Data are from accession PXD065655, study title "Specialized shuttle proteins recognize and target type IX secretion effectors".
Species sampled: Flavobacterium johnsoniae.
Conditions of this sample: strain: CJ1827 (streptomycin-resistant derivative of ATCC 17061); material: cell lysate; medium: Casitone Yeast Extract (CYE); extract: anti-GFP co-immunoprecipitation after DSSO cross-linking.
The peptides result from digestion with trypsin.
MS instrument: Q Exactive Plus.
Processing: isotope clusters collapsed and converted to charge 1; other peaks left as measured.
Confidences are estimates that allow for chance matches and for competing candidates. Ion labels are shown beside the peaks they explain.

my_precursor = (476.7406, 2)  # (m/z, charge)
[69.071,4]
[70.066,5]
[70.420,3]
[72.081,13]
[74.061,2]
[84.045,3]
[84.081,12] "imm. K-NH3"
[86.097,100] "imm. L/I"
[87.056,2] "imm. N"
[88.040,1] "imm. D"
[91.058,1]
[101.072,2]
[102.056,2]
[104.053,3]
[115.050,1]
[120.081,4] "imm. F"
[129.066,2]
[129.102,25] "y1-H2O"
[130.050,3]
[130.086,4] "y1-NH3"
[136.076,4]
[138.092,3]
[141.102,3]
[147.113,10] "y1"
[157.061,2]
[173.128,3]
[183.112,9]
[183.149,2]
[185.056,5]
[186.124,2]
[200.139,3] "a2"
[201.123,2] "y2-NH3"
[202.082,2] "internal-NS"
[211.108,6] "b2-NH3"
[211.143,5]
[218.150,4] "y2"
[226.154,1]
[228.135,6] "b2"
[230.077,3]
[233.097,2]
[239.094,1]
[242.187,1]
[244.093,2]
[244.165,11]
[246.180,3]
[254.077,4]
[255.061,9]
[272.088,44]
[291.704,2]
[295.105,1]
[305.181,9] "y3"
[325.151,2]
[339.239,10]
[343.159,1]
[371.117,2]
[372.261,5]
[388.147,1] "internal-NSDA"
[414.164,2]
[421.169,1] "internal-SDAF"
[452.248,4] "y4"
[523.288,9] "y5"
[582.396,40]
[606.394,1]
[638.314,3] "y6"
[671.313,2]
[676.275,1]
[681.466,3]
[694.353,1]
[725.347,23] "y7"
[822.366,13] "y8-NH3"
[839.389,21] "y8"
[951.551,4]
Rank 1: INSDAFSAK (99%)
PTMs: none
Calculated mass: 951.4662 Da
Explained intensity: 53%
Cleavages seen: 8 of 8
From protein: Putative auto-transporter adhesin, head GIN domain (SAMN05444388_115106, A0A1M5V383)
Location: 127-135
Residues the ladder does not order: none